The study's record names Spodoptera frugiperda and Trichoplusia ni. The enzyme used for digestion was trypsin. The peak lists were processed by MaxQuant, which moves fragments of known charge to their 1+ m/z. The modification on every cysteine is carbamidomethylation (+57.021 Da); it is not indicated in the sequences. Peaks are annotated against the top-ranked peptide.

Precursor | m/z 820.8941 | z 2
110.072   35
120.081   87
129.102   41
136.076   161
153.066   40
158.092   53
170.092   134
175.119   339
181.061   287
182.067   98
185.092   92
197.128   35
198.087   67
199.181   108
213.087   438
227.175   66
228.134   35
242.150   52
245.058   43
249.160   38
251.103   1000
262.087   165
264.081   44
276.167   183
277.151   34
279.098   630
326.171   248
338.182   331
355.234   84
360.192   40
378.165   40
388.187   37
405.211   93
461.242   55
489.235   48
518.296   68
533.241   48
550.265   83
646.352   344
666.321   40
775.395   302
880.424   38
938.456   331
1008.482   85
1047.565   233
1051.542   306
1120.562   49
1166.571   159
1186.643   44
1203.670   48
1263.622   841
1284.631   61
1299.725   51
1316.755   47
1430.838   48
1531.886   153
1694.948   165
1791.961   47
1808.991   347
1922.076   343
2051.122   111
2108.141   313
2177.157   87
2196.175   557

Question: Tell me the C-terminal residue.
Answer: Arginine (R).

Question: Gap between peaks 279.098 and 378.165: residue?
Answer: The two peaks differ by 99.067; this matches valine (V), residue mass 99.068.

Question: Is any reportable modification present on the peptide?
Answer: Nope.

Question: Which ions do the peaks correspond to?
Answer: 175.12 = y_1 +R, 276.17 = y_2 +T, 405.21 = y_3 +E, 518.30 = y_4 +I, 646.35 = y_6 +GA, 775.40 = y_7 +E, 938.46 = y_8 +Y, 1051.54 = y_9 +L, 1166.57 = y_10 +D, 1263.62 = y_11 +P, 279.10 = b_2 +DY, 378.17 = b_3 +V, 158.09 = y_1-NH3, 388.19 = y_3-NH3, 251.10 = a_2, 185.09 = int(PD-CO), 197.13 = int(VP), 213.09 = int(PD), 242.15 = int(GAI), 326.17 = int(PDL), 360.19 = int(YVP), 489.24 = int(PDLY), 136.08 = Y immonium

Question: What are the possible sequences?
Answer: DYVPDLYEGAIETR (0.99)

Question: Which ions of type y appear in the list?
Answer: y1, y2, y3, y4, y6, y7, y8, y9, y10 and y11.

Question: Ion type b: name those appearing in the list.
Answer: b2 and b3.

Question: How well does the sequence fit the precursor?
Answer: Computed m/z 820.8938, giving +0.4 ppm error.

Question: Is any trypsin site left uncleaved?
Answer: Zero missed sites.